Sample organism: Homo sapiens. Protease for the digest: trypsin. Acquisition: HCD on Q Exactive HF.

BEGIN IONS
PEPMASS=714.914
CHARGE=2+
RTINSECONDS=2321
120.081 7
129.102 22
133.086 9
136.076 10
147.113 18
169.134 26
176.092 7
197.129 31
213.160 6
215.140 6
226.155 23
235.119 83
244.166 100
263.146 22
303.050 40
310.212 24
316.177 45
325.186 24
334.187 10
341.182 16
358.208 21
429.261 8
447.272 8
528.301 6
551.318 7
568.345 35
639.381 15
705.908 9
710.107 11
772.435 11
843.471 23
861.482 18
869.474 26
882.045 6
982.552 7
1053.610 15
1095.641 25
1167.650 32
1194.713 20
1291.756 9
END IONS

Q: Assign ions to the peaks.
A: 147.113 [y1+ +K], 244.166 [y2+ +P], 358.208 [y3+ +N], 568.345 [y5+ +PL], 639.381 [y6+ +A], 869.474 [y8+ +TE], 982.552 [y9+ +L], 1095.641 [y10+ +L], 1194.713 [y11+ +V], 1291.756 [y12+ +P], 235.119 [b2+ +HP], 334.187 [b3+ +V], 447.272 [b4+ +L], 861.482 [b8+], 129.102 [y1-H2O+], 226.155 [y2-H2O+], 341.182 [y3-NH3+], 551.318 [y5-NH3+], 316.177 [b3-H2O+], 429.261 [b4-H2O+], 772.435 [b7-H2O+], 843.471 [b8-H2O+], 1053.610 [b10-H2O+], 1167.650 [b11-H2O+], 705.908 [precursor-H2O++], 169.134 [internal PV-CO], 197.129 [internal PV], 213.160 [internal VL], 215.140 [internal LT], 310.212 [internal PVL], 325.186 [internal PLN]

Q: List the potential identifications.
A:
* HPVLLTEAPLNPK - 0.99

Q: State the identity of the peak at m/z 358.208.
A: m/z 358.208 is assigned as y3+, that is, the last 3 residues (NPK), charge 1+.

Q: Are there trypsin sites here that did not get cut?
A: Missed sites: 0.